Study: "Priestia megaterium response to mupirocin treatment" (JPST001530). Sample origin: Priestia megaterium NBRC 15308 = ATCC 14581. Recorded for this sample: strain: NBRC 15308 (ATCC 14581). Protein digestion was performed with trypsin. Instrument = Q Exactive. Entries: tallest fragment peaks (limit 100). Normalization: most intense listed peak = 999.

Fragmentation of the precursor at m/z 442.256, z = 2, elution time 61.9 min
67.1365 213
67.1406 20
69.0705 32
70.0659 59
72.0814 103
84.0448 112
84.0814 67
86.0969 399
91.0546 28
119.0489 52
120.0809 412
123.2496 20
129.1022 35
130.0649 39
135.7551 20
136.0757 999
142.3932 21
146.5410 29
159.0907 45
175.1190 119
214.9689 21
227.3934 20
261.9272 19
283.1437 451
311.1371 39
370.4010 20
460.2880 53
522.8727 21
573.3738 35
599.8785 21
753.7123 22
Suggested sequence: YFLTALR
ID confidence: likely
Observed mass: 882.497 Da
Ion assignments: 175.12 -> y1 | 460.29 -> y4 | 573.37 -> y5 | 311.14 -> b2 | 283.14 -> a2 | 86.10 -> imm L/I | 120.08 -> imm F | 136.08 -> imm Y